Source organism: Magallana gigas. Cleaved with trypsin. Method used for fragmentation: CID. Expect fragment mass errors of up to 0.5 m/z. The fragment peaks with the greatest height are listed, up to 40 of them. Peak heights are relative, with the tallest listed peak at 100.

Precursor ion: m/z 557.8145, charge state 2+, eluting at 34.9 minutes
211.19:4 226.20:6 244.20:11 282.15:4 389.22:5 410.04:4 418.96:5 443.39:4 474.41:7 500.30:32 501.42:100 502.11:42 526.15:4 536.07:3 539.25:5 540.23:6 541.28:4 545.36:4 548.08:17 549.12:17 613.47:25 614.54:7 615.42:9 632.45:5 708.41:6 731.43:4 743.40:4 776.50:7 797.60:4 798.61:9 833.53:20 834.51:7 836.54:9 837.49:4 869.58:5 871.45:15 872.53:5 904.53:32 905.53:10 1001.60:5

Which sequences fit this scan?
LPAGYLGAQPK [firm]

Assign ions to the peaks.
244.20 -> y2 +PK | 443.39 -> y4 +AQ | 500.30 -> y5 +G | 613.47 -> y6 +L | 776.50 -> y7 +Y | 833.53 -> y8 +G | 904.53 -> y9 +A | 1001.60 -> y10 +P | 501.42 -> y10++ | 211.19 -> b2 +LP | 282.15 -> b3 +A | 615.42 -> b6 +GYL | 743.40 -> b8 +GA | 871.45 -> b9 +Q | 226.20 -> y2-H2O | 474.41 -> a5 | 549.12 -> precursor-H2O++ | 614.54 -> y6 iso1 | 834.51 -> y8 iso1 | 872.53 -> b9 iso1 | 905.53 -> y9 iso1

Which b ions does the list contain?
b2, b3, b6, b8 and b9.

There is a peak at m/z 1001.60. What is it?
m/z 1001.60, ion y10, the last 10 residues (PAGYLGAQPK), charge 1+.